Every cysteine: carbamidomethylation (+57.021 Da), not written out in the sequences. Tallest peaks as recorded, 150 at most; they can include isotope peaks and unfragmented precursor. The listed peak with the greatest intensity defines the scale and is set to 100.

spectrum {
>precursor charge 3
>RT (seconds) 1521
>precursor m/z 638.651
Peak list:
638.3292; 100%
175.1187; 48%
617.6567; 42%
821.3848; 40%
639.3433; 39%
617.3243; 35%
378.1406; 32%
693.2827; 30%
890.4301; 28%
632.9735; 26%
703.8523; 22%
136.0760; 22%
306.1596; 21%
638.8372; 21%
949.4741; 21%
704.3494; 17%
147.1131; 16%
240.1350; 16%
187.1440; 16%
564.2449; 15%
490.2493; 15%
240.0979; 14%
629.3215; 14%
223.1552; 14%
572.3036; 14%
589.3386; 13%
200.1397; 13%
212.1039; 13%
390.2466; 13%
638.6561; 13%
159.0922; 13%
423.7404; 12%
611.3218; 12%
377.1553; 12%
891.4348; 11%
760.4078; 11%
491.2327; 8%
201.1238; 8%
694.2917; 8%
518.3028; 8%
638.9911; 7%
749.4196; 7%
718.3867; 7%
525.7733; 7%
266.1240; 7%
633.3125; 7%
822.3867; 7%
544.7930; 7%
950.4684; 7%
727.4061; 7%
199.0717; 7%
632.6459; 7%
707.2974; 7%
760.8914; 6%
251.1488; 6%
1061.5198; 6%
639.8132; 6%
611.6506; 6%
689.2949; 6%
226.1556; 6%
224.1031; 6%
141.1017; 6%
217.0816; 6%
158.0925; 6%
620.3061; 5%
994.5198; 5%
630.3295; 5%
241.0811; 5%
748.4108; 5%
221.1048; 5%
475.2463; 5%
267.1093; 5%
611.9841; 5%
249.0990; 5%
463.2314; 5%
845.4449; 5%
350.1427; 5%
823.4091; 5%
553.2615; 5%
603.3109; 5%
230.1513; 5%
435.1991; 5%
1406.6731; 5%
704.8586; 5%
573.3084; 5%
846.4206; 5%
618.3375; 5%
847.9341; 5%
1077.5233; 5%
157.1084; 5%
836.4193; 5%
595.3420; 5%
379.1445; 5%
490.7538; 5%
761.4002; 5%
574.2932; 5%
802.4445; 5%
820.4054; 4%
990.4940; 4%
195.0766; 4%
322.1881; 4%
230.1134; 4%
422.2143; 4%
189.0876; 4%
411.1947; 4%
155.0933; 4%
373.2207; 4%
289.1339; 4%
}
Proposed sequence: QEHISELQKKEEEMR (very high)
Theoretical neutral mass: 1912.9313 Da | Bonds covered: 10 of 14 | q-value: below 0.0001 | From protein: Septin (DPMN_159526, A0A9D4IMX2) | Taxon: Dreissena polymorpha | Neutral mass: 1912.931 Da | Residues whose order the peaks leave open: Q1-H3, S5-L7
Ions assigned: 157.1084 -> y1-H2O, 158.0925 -> y1-NH3, 175.1187 -> y1, 189.0876 -> SE-CO internal, 199.0717 -> SE-H2O internal, 201.1238 -> IS internal, 217.0816 -> SE internal, 223.1552 -> HI-CO internal, 230.1134 -> a2, 240.0979 -> b2-H2O, 241.0811 -> b2-NH3, 249.0990 -> EH-H2O internal, 251.1488 -> HI internal, 267.1093 -> EH internal, 289.1339 -> y2-NH3, 306.1596 -> y2, 377.1553 -> b3-H2O, 378.1406 -> b3-NH3, 379.1445 -> b3-NH3 isotope, 411.1947 -> y6 2+, 435.1991 -> y3, 475.2463 -> y7 2+, 490.2493 -> b4-H2O, 491.2327 -> b4-NH3, 564.2449 -> y4, 611.3218 -> b10 2+, 632.6459 -> prec-H2O 3+, 632.9735 -> prec-NH3 3+, 633.3125 -> prec-NH3 3+ isotope, 693.2827 -> y5, 694.2917 -> y5 isotope, 703.8523 -> y11 2+, 704.3494 -> y11 2+ isotope, 707.2974 -> b6-NH3, 760.4078 -> y12 2+, 820.4054 -> y13-NH3 2+, 821.3848 -> y6, 822.3867 -> y6 isotope, 949.4741 -> y7, 1077.5233 -> y8, 1406.6731 -> y11

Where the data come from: The sample was prepared from Dreissena polymorpha. Peptides were produced with trypsin as the protease. Instrument used: Q Exactive.